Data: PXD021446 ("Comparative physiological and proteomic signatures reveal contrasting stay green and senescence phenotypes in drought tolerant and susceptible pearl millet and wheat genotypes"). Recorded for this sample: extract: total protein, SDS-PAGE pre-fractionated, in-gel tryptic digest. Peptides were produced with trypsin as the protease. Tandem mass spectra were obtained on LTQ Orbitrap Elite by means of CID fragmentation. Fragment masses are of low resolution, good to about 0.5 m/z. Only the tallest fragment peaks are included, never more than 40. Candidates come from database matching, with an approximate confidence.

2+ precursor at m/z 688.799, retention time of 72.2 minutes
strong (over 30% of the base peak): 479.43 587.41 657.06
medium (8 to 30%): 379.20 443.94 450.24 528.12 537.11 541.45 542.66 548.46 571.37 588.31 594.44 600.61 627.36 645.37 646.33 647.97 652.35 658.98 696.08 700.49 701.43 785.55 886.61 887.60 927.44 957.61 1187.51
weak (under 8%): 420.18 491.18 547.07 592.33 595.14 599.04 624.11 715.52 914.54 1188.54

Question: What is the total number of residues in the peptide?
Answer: The peptide is 12 residues long.

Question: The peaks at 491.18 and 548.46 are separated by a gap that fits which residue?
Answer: Subtraction gives 57.28, which matches the residue mass of glycine (G) (57.02).

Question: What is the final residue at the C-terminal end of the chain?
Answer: R, arginine.

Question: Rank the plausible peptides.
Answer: [+42.0106]-M[+15.9949]DDAGEIHAFGR [high, 99%]

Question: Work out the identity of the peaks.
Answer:
y3+ 379.20
y4+ 450.24
y5+ 587.41
y6+ 700.49
y8+ 886.61
y8++ 443.94
y9+ 957.61
y9++ 479.43
y10++ 537.11
y11+ 1187.51
y11++ 594.44
b3+ 420.18
b4+ 491.18
b5+ 548.46
b8+ 927.44
y5+ M+1 588.31
y6+ M+1 701.43
y8+ M+1 887.60
y11+ M+1 1188.54

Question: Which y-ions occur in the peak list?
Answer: y3, y4, y5, y6, y8, y9, y10 and y11.

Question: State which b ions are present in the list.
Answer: b3, b4, b5 and b8.

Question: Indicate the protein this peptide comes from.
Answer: ABC transporter domain-containing protein (CFC21_077367, A0A9R1HWK9, Triticum aestivum), residues 1 to 12 (not unique: other genes encoding it, 5).

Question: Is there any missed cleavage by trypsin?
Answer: None.